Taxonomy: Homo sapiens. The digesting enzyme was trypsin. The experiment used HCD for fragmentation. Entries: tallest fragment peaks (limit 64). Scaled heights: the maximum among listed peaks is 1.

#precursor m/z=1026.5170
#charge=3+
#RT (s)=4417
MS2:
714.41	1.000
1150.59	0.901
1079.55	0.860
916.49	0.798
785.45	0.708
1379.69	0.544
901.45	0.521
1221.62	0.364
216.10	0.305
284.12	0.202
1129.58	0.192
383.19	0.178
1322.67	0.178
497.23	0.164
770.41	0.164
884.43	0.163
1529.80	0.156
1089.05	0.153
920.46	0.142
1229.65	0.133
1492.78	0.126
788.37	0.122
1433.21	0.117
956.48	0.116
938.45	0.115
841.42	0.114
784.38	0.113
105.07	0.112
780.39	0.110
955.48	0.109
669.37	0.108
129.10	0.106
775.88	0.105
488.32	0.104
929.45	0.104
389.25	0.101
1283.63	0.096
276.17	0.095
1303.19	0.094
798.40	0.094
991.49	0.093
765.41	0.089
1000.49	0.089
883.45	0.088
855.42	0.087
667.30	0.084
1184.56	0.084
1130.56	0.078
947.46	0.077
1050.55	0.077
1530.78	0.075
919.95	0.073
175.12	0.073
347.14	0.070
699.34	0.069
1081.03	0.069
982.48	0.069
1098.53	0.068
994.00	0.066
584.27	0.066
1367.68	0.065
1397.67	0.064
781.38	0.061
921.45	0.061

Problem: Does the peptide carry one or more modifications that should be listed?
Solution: No reportable modification.

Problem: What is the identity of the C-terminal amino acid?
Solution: R = arginine.

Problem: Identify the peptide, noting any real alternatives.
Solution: LKNNAQTMPGEVNSTLGTAAYMAPEVITR
Reliability: 99%

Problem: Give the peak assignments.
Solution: y(1) (175.12); y(2) (276.17); internal PGE (284.12); internal PGEV (383.19); y(3) (389.25); y(4) (488.32); internal PGEVN (497.23); b(11)-17^2+ (584.27); b(6) (669.37); b(13)^2+ (699.34); y(6) (714.41); b(7) (770.41); b(15)-18^2+ (784.38); y(7) (785.45); b(8)-18 (883.45); b(8)-17 (884.43); b(8) (901.45); y(8) (916.49); b(18)-18^2+ (919.95); b(18)-18^2+ iso1 (920.46); b(19)-18^2+ (955.48); b(20)-17^2+ (991.49); y(9) (1079.55); y(21)^2+ (1089.05); y(10) (1150.59); b(11) (1184.56); y(11) (1221.62); b(12) (1283.63); y(12) (1322.67); y(13) (1379.69); b(13) (1397.67); y(14) (1492.78)